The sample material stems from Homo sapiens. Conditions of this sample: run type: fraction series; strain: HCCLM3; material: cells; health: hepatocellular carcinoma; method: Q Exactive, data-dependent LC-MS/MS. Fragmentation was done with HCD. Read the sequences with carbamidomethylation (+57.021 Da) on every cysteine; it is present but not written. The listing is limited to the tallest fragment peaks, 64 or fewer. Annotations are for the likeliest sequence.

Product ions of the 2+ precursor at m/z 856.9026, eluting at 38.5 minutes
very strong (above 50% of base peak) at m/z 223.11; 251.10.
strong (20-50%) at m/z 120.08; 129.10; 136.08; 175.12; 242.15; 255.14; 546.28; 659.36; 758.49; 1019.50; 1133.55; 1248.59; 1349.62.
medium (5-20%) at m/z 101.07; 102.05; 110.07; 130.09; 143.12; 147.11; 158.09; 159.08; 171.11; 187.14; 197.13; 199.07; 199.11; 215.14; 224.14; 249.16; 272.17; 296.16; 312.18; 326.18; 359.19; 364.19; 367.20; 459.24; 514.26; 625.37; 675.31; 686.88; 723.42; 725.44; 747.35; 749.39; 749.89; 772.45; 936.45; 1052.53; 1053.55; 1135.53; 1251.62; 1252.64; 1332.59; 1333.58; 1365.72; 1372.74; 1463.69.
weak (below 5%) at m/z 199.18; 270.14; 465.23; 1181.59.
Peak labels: 175.12 (y1+), 312.18 (y2+), 459.24 (y3+), 546.28 (y4+), 659.36 (y5+), 772.45 (y6+), 1019.50 (y8+), 1133.55 (y9+), 1248.59 (y10+), 1349.62 (y11+), 675.31 (y11++), 251.10 (b2+), 364.19 (b3+), 465.23 (b4+), 158.09 (y1-NH3+), 1332.59 (y11-NH3+), 223.11 (a2+), 187.14 (internal-IT-CO), 197.13 (internal-IT-H2O), 215.14 (internal-IT), 110.07 (H immonium), 120.08 (F immonium), 136.08 (Y immonium), 1333.58 (y11-NH3+ M+1)
Leading candidate: SYITDNCSLLSFHR (99%)
Mods: only the fixed ones; Formula: C74H113N21O24S; Precursor mass error: -4.8 ppm; Explained intensity: 60%; Bonds covered: 11 of 13; Protein: Unconventional myosin-XVB (MYO15B, Q96JP2); Position in protein: 2491-2504; Taxon: Homo sapiens; Measured neutral mass: 1711.791 Da; Residues the ladder does not order: S1-Y2, C7-S8